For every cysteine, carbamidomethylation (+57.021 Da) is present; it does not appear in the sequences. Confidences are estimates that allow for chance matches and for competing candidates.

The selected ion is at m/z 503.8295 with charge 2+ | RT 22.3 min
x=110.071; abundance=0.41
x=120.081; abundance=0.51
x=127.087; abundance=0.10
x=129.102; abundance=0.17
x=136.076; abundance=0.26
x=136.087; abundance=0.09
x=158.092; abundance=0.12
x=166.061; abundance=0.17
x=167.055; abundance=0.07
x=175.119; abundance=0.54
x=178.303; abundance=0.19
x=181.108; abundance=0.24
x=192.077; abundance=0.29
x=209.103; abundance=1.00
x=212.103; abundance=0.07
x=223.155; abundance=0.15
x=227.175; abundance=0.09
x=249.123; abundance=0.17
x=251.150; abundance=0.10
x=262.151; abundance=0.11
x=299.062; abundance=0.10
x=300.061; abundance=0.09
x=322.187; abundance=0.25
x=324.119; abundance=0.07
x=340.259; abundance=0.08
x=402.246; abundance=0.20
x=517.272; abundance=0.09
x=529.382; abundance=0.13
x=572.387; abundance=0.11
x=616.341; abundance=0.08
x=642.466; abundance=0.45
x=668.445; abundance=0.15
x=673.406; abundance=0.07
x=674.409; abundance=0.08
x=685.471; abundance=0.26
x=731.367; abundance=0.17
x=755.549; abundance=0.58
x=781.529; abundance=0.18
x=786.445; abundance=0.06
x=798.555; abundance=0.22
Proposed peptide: AHIILLK[Carbamyl]R
Confidence in the match: 0.85
Modified residues: carbamylation on K7; Elemental formula: C46H83N15O10; Monoisotopic mass: 1005.6447 Da; Precursor mass error: -0.3 ppm; Cleavages seen: 4 of 7; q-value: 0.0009; Stretches of unproven order: A1-H2, L5-K7
Ions assigned: H immonium (110.071) | y1-NH3 (158.092) | y1 (175.119) | a2 (181.108) | b2 (209.103) | internal HI-CO (223.155) | internal II (227.175) | internal HI (251.150) | b3 (322.187) | internal IIL (340.259) | y4 (572.387) | y5-NH3 (668.445) | y5 (685.471) | y6-NH3 (781.529) | y6 (798.555)

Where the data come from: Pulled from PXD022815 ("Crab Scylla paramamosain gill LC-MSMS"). The sample material stems from Scylla paramamosain. enzyme=trypsin. Acquisition: HCD on Orbitrap Fusion Lumos.